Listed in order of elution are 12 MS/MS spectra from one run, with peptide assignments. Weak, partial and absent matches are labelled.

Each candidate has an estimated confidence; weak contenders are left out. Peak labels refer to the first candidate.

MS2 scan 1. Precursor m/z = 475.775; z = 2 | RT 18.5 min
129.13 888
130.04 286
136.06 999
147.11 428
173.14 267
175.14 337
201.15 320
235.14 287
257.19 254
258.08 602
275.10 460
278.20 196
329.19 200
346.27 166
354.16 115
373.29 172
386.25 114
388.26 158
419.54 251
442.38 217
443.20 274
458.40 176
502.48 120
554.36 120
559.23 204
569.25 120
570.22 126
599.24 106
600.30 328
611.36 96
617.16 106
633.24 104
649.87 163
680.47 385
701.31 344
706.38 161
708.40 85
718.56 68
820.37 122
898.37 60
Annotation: no ion series assigned
Best match: unassigned

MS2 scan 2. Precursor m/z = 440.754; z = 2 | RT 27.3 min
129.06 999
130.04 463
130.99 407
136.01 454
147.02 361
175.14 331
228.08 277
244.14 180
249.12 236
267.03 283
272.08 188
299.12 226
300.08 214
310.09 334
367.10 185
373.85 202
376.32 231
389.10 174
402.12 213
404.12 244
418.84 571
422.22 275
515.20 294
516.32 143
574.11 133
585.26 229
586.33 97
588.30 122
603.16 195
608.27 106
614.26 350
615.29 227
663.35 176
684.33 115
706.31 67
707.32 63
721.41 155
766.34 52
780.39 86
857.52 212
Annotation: y(1) 175.14; y(3) 402.12; y(4) 515.20; y(5) 614.26; y(6)++ 376.32; b(2) 267.03; b(6) 706.31; b(2)-H2O 249.12
Best match: (ac)-SHVLNIR
Assignment confidence: 0.85
Formula: C38H65N13O11; Theoretical neutral mass: 879.4927 Da; Taxon: Xenopus laevis

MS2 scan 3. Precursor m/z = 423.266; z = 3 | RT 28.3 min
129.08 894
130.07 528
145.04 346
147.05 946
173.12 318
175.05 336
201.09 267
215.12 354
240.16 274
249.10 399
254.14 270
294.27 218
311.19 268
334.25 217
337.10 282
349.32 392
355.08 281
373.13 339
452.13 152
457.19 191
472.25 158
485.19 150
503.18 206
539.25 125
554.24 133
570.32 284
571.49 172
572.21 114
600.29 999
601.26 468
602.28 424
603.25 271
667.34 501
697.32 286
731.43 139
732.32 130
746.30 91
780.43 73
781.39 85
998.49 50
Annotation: y(1) 147.05; y(5) 503.18; y(6) 600.29; y(7) 697.32; y(7)++ 349.32; b(4) 457.19; b(5) 570.32; b(6) 667.34; b(6)++ 334.25; y(1)-H2O 129.08; y(5)-H2O 485.19; y(6) M+1 601.26
Best match: LKQSLPPGLSVK selected as M+1
Assignment confidence: 0.85
Formula: C58H103N15O16; Theoretical neutral mass: 1265.7707 Da

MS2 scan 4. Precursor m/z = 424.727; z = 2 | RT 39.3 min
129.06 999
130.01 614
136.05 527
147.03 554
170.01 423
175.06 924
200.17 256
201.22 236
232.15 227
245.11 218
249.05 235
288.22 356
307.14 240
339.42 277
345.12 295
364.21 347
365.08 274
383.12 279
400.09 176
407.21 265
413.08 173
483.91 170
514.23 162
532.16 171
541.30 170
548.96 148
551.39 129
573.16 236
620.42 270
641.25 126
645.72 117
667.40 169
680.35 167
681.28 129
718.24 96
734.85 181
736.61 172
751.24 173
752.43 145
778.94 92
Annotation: no ion series assigned
Best match: unknown

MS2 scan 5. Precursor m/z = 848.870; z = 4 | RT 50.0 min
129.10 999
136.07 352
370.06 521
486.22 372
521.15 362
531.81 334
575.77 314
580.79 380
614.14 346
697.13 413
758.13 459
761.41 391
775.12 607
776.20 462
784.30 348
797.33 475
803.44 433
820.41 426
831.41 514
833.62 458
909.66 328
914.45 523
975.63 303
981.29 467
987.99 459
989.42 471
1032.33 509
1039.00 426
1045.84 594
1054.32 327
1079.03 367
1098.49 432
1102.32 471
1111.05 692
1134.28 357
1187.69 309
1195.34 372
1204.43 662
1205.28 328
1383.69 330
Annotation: no ion series assigned
Best match: not identified

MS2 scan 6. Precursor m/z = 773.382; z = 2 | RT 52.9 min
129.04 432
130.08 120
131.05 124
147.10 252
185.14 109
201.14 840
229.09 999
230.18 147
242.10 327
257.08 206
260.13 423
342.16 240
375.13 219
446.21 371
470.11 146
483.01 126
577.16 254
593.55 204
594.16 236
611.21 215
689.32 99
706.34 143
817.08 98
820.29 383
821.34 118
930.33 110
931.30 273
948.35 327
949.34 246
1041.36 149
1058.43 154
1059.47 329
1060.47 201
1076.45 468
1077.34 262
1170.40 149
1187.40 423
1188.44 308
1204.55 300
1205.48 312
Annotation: no ion series assigned
Best match: no confident match

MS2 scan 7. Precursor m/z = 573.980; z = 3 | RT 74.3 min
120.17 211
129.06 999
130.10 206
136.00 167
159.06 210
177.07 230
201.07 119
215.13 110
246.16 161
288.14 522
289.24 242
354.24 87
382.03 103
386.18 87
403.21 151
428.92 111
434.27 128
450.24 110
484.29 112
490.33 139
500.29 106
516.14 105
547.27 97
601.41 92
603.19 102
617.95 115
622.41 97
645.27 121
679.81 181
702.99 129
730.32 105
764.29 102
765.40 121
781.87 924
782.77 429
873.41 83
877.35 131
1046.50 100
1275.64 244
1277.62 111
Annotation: no ion series assigned
Best match: none found

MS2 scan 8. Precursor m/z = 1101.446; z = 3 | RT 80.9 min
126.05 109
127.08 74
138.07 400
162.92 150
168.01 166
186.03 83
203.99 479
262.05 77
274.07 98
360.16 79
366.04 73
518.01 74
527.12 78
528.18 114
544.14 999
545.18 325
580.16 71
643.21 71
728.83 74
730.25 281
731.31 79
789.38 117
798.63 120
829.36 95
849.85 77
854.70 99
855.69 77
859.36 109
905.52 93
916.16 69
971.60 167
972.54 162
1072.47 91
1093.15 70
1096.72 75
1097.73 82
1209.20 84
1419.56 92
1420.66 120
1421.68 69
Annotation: no ion series assigned
Best match: unidentified

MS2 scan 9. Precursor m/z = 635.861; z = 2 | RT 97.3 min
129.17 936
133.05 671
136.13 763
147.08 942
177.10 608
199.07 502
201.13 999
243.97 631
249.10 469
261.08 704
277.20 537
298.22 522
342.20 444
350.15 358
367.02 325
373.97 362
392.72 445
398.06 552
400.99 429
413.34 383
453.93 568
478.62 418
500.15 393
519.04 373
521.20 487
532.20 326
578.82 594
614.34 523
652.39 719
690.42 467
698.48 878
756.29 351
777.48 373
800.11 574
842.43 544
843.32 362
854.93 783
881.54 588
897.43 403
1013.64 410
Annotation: y(1) 147.08; y(2) 243.97; y(5) 500.15; y(8) 842.43; b(3) 342.20; a(2) 199.07; y(8) M+1 843.32
Best match: LIDSWVGKGAPK
Assignment confidence: 0.65

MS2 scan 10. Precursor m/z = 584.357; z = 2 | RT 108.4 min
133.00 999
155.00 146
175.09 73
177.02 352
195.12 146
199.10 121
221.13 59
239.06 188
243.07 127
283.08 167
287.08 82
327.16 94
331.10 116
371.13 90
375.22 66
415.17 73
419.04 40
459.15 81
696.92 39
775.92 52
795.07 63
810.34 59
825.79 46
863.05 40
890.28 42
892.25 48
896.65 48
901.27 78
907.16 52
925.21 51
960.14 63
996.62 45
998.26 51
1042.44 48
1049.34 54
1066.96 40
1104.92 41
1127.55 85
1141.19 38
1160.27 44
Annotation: no ion series assigned
Best match: none found

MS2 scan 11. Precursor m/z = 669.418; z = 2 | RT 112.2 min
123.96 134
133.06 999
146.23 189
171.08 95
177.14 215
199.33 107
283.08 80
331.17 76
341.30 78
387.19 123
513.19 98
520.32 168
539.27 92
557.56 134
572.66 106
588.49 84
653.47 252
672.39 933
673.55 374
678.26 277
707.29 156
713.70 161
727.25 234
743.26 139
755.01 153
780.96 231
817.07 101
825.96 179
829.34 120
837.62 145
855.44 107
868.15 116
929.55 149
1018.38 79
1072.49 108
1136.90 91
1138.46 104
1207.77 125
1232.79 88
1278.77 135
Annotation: no ion series assigned
Best match: no confident match

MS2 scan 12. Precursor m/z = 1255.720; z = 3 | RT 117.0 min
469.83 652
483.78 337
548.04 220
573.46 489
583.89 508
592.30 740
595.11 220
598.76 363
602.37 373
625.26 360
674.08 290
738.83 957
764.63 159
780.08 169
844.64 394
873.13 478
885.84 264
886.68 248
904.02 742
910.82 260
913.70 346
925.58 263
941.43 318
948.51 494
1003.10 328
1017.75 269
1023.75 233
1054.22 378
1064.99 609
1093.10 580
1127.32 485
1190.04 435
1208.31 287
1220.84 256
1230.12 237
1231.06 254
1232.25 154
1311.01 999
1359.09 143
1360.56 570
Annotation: no ion series assigned
Best match: unknown

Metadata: Sample origin: Xenopus laevis. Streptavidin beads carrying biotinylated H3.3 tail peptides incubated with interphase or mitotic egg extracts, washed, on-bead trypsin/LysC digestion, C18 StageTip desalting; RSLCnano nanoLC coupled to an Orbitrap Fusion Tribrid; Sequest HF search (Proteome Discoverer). Recorded for this sample: material: egg extract; extract: biotinylated H3.3 N-terminal tail peptide pull-down, streptavidin beads. The protease here was trypsin. Dissociation method: HCD. Fragment m/z values are accurate only to about 0.5.